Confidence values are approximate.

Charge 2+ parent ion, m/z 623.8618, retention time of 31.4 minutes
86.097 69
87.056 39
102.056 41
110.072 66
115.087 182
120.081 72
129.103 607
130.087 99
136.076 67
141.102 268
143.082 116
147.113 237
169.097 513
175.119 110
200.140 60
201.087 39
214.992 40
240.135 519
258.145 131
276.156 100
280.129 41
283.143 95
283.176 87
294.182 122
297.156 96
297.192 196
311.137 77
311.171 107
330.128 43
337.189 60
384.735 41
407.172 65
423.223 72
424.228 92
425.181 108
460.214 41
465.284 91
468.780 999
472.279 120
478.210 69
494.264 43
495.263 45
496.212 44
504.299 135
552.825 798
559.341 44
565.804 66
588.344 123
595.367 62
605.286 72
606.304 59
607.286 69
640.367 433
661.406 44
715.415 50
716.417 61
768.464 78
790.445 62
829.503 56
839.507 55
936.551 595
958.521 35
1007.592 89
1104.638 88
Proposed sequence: AAPAPAKPAPVEK (very high, 99%)
Modified residues: none; Chemical formula: C57H95N15O16; Monoisotopic mass: 1245.7081 Da; Precursor mass error: +0.7 ppm; Share of listed intensity explained: 76%; From protein: Uncharacterized protein (Esi_0311_0009, D7FWQ9); Location: 113-125; Observed mass: 1245.709 Da; Peptide ends: one end was not made by the enzyme; Residues whose order the peaks leave open: P8-A9, P10-V11
Annotated peaks:
102.056 → E immonium
115.087 → a2
129.103 → y1-H2O
130.087 → y1-NH3
141.102 → internal-AP-CO
143.082 → b2
147.113 → y1
169.097 → internal-AP
200.140 → internal-AK
240.135 → b3
258.145 → y2-H2O
276.156 → y2
283.176 → a4
297.192 → internal-PAK
311.171 → b4
337.189 → internal-APAP
384.735 → y7++
465.284 → internal-PAPAK
468.780 → y9++
472.279 → y4
494.264 → internal-PAPVE
504.299 → y10++
552.825 → y11++
588.344 → y12++
640.367 → y6
768.464 → y7
839.507 → y8
936.551 → y9
1007.592 → y10
1104.638 → y11

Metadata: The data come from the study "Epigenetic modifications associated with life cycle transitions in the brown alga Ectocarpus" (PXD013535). Sample: Ectocarpus siliculosus. The sample: strain: Ec32; material: histones from isolated nuclei; extract: acid-extracted histones, SDS-PAGE gel band, protease digest. Digested with trypsin. Instrument: Q Exactive HF-X; fragmentation: HCD.